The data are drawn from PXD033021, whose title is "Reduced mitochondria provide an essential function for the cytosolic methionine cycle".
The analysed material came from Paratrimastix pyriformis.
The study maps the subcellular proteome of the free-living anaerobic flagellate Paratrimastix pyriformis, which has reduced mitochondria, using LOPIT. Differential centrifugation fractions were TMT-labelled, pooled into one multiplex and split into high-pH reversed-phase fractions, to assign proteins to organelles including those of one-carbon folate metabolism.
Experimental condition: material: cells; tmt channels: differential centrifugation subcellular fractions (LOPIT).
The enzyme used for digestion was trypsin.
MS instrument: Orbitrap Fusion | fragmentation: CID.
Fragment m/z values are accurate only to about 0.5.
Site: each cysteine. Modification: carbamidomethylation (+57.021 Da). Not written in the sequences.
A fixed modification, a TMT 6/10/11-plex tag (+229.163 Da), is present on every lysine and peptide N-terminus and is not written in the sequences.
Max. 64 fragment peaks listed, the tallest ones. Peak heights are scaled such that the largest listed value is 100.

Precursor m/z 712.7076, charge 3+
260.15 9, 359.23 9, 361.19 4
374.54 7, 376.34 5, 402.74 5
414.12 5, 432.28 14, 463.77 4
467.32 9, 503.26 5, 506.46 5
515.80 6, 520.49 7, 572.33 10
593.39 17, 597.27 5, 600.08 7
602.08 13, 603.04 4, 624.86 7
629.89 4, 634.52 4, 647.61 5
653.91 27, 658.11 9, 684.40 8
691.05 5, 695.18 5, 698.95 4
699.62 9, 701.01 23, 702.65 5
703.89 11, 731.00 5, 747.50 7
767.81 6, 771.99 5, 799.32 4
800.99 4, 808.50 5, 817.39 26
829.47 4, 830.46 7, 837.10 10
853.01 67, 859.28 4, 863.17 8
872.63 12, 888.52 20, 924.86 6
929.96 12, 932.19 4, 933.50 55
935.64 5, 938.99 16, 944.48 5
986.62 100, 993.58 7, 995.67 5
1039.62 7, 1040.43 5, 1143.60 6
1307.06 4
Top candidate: EPGSFGEPLYLDVAATIQ
Confidence: very strong
Could also be: none
Modifications: only the fixed ones; Share of listed intensity explained: 59%; Neutral mass: 2135.101 Da
Explained peaks: 986.62 = b17-H2O 2+, 853.01 = b14 2+, 933.50 = b7, 653.91 = b10 2+, 817.39 = b13 2+, 888.52 = b15 2+, 938.99 = b16 2+, 432.28 = y4, 929.96 = b16-H2O 2+, 572.33 = b9 2+ or a4, 260.15 = y2, 359.23 = b1, 467.32 = b7 2+, 830.46 = y8, 747.50 = b5, 993.58 = y9, 1143.60 = b9, 995.67 = b17 2+, 503.26 = y5, 808.50 = b13-H2O 2+, 361.19 = y3